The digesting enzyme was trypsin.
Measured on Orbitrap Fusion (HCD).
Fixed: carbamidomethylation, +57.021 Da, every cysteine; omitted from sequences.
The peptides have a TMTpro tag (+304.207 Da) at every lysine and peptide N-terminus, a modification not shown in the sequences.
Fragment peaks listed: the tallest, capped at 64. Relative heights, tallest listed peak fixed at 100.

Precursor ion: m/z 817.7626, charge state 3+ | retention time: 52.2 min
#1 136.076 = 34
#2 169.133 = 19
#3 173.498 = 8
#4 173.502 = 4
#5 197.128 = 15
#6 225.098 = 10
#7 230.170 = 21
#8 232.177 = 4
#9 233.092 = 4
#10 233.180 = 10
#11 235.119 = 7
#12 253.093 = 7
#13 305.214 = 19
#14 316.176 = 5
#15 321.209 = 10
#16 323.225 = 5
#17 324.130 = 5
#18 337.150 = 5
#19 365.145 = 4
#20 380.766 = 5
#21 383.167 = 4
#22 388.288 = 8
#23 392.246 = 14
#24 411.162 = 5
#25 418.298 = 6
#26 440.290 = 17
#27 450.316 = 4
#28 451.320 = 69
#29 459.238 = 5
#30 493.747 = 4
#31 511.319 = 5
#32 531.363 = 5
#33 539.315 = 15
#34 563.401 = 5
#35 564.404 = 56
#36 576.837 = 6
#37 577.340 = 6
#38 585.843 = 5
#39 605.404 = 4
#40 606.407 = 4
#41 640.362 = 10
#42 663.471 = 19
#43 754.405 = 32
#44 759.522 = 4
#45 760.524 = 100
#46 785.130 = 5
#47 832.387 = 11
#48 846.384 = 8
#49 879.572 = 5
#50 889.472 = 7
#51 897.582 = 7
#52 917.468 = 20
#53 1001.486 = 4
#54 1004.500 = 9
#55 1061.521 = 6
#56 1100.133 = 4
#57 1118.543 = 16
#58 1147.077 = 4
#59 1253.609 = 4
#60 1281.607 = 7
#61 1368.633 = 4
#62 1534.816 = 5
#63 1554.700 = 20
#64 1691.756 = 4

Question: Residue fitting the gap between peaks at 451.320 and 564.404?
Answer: Between the peaks lies a gap of 113.084, matching leucine or isoleucine (L/I), for which the residue mass is 113.084.

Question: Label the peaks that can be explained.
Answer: 451.32 y1 +K; 564.40 y2 +I; 663.47 y3 +V; 760.52 y4 +P; 380.77 y4^2; 897.58 y5 +H; 585.84 y8^2 +SAD; 1534.82 y12; 392.25 b1 +S; 539.32 b2 +F; 640.36 b3 +T; 754.41 b4 +N; 917.47 b5 +Y; 1004.50 b6 +S; 1061.52 b7 +G; 1118.54 b8 +G; 1281.61 b9 +Y; 1368.63 b10 +S; 1554.70 b12 +AD; 1691.76 b13 +H; 846.38 b13^2; 576.84 y8-H2O^2; 511.32 a2; 889.47 a5; 1253.61 a9; 169.13 PV-CO internal; 197.13 PV internal; 225.10 DH-CO internal; 235.12 HP internal; 253.09 DH internal; 324.13 ADH internal; 365.15 NYS internal; 411.16 SADH internal; 136.08 Y immonium; 305.21 tag ion; 577.34 y8-H2O^2 M+1

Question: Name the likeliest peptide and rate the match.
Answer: SFTNYSGGYSADHPVIK [99%]

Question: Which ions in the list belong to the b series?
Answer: b1, b2, b3, b4, b5, b6, b7, b8, b9, b10, b12 and b13.

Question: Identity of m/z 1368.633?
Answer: The peak at m/z 1368.633 is the ion b10, which here means the first 10 residues (SFTNYSGGYS), charge 1+.

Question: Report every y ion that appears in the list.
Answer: y1, y2, y3, y4, y5, y8 and y12.